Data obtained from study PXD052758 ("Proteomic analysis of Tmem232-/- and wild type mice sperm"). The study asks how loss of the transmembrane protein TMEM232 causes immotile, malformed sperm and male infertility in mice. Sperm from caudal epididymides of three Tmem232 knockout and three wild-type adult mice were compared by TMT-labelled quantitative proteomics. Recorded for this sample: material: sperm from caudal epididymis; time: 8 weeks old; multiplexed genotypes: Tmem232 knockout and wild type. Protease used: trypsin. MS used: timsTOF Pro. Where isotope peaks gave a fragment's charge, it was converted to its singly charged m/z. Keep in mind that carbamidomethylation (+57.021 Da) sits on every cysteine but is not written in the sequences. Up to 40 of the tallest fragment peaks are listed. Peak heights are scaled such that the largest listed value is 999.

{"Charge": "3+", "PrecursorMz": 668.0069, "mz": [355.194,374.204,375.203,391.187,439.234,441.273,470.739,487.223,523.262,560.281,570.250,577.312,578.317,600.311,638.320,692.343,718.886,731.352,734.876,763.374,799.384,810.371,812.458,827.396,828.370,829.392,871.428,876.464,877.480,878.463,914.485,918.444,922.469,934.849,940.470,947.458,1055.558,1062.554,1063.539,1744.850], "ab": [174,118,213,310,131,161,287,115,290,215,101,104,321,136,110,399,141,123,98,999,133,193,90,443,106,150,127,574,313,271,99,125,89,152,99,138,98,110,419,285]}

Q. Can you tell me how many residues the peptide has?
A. The peptide is 16 residues long.

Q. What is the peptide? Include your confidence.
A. EKPPDPYLWLADWLMK [99%]

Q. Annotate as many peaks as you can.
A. b3 at 355.194, y3-NH3 at 374.204, b8++ at 470.739, y8-NH3++ at 523.262, y4-NH3 at 560.281, int PPDPY at 570.250, y4 at 577.312, y5 at 692.343, y6 at 763.374, b7-NH3 at 810.371, b7 at 827.396, y7 at 876.464, b8-H2O at 922.469, b8 at 940.470, y8 at 1062.554, y14 at 1744.850

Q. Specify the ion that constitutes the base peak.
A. The ion y6 accounts for m/z 763.374: the last 6 residues (ADWLMK), charge 1+.

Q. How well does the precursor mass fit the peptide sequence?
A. Calculation gives m/z 668.0096, hence an error of -4.1 ppm.

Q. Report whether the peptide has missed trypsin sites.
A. None.

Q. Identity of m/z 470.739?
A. What appears at m/z 470.739 is b8++, namely the first 8 residues (EKPPDPYL), charge 2+.